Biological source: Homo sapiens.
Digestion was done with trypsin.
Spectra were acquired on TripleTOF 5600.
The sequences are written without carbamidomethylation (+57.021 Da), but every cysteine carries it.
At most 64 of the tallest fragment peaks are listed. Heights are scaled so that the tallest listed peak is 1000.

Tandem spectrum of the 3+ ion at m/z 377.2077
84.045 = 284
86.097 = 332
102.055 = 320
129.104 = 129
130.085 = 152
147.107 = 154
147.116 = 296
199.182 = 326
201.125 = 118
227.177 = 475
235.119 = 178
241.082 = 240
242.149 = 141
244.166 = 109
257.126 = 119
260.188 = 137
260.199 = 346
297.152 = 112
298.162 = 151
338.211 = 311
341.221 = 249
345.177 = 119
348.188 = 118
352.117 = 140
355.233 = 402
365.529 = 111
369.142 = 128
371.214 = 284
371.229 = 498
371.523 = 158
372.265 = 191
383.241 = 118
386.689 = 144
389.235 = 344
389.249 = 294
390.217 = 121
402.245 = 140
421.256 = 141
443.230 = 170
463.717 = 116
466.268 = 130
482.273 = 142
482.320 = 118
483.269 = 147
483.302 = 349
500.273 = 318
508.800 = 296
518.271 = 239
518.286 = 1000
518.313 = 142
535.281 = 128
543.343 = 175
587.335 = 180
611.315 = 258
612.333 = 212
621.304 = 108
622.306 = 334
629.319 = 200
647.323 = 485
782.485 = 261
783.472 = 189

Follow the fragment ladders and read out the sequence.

Precursor m/z 377.2077, charge 3+, neutral mass 1128.601 Da.

y ions read from the C-terminal end; the starting point is water plus a proton (19.018):
y1 147.116: +128.098 = K
y2 260.199: +113.083 = L/I
y3 389.235: +129.036 = E
y4 518.286: +129.051 = E
y5 647.323: +129.037 = E
MH+ minus the last y ion: 482.29 = residues not identified by this step

b series (read from the N-terminus; start 1.007, a proton):
b2 227.177: +226.170 = a mass that would fit L/I + L/I
b3 355.233: +128.056 = Q
b4 483.302: +128.069 = Q
b5 612.333: +129.031 = E

So far the sequence reads {226.170}QQEEELK, with masses in place of the unread parts. Any L could be I.

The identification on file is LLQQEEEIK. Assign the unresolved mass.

- LL: calculated 226.168, observed 226.170
Whole peptide: calculated 1128.603 Da, measured 1128.601.

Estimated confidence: 98%
Fragment annotation:
y1 +K	147.116
y2 +I	260.199
y3 +E	389.235
y4 +E	518.286
y5 +E	647.323
b2 +LL	227.177
b3 +Q	355.233
b4 +Q	483.302
b5 +E	612.333
y1-H2O	129.104
y1-NH3	130.085
y3-H2O	371.229
y4-H2O	500.273
y5-H2O	629.319
y7-H2O 2+	443.230
b3-NH3	338.211
b4-NH3	466.268
a2	199.182
precursor-H2O 3+	371.214
internal QQ	257.126
immonium E-H2O	84.045
immonium L/I	86.097
immonium E	102.055